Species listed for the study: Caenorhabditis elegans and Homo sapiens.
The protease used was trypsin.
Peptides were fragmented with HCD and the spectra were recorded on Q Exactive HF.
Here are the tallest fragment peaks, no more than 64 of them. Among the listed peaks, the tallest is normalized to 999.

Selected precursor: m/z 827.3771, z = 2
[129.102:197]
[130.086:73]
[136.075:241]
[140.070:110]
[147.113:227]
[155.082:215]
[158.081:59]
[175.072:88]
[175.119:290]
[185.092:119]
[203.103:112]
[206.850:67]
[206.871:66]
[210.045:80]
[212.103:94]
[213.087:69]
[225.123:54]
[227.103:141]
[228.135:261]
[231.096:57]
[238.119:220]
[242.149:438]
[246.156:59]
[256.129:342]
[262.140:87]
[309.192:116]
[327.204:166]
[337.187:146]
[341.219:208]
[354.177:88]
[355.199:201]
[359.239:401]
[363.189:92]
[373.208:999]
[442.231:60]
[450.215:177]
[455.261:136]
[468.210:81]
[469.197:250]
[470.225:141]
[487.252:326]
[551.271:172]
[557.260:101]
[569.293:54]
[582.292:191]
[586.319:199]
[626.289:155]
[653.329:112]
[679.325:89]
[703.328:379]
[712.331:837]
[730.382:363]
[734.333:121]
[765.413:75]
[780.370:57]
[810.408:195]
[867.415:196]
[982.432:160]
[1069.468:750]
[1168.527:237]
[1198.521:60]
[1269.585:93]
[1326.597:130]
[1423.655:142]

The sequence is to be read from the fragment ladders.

Charge 2+ and m/z 827.3771 put the neutral mass of the precursor at 1652.740 Da.

Start at 19.018 (water plus a proton) and follow the y series from the C-terminus:
y1 147.113: +128.095 = K
y2 262.140: +115.027 = D
y3 363.189: +101.049 = T
y4 450.215: +87.026 = S
y5 551.271: +101.056 = T
y6 679.325: +128.054 = Q
y7 780.370: +101.045 = T
y8 867.415: +87.045 = S
y9 982.432: +115.017 = D
y10 1069.468: +87.036 = S
y11 1168.527: +99.059 = V
y12 1269.585: +101.058 = T
y13 1326.597: +57.012 = G
y14 1423.655: +97.058 = P
Between the last y ion and the whole peptide (MH+): 230.09 = a mass that would fit E + T, or M + V

Combined: (230.09 Da)PGTVSDSTQTSTDK. These steps give only the mass of each gap.

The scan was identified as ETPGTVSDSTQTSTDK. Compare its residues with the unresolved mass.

Gap 230.09 -> ET (230.090)
The peptide's calculated mass is 1652.738 Da.

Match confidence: near certain
Labelled peaks:
712.331,y14^2+
1069.468,y10
703.328,y14-18^2+
256.129,int TPG
1168.527,y11
147.113,y1
238.119,int TPG-18
355.199,int PGTV
129.102,y1-18
867.415,y8
450.215,y4
551.271,y5
982.432,y9
626.289,y12-18^2+
1423.655,y14
1326.597,y13
203.103,a2
557.260,int PGTVSD
1269.585,y12
363.189,y3
679.325,y6
262.140,y2
468.210,b5-18
130.086,y1-17
213.087,b2-18
442.231,int PGTVS
231.096,b2
780.370,y7